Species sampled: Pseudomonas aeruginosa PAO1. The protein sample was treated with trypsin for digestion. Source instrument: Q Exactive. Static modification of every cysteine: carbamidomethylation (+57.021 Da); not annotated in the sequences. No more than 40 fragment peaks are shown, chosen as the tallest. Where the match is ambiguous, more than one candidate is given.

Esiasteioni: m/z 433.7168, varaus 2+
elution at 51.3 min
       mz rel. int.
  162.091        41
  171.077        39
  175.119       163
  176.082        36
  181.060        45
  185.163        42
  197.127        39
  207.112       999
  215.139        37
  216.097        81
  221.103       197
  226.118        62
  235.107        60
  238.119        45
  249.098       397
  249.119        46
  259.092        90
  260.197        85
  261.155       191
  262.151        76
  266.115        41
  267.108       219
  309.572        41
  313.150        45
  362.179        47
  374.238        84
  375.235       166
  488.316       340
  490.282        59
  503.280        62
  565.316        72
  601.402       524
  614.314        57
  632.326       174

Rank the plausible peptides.
  SFEELNK (0.95)

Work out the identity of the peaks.
a2 (207.11), b2 (235.11), y2 (261.16), y3 (374.24), y4 (503.28), y5-18 (614.31), y5 (632.33)

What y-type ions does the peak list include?
y2, y3, y4 and y5.

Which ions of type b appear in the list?
b2.

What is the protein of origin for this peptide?
PepSY domain-containing protein (PA2659, Q9I0H9), residues 41 to 47.